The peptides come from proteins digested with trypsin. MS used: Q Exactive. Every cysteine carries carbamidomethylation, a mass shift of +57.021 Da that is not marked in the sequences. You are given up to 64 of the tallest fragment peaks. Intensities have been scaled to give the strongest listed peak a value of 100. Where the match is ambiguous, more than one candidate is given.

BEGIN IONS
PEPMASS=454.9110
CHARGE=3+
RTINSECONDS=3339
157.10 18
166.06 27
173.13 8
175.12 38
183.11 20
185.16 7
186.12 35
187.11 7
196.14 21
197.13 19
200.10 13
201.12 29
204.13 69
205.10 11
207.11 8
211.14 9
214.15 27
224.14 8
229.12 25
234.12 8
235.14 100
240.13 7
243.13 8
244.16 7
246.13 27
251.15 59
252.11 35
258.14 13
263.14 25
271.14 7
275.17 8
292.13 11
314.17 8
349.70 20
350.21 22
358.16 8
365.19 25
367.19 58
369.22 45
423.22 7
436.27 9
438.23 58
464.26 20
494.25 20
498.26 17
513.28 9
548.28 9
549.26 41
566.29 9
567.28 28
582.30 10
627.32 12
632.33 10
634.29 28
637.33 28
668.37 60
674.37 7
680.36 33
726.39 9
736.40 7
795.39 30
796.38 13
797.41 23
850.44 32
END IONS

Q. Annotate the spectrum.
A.
204.13 → y2 +GK
367.19 → y3 +Y
438.23 → y4 +A
566.29 → y5 +Q
637.33 → y6 +A
736.40 → y7 +V
850.44 → y8 +N
494.25 → y9^2 +H
263.14 → b2 +YV
513.28 → b4 +IH
627.32 → b5 +N
314.17 → b5^2
726.39 → b6 +V
186.12 → y2-H2O
187.11 → y2-NH3
549.26 → y5-NH3
235.14 → a2
271.14 → int AQA
292.13 → int AYG
350.21 → int VIH
365.19 → int IHN
464.26 → int VIHN

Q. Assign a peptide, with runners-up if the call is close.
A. YVIHNVAQAYGK (confident, 99%)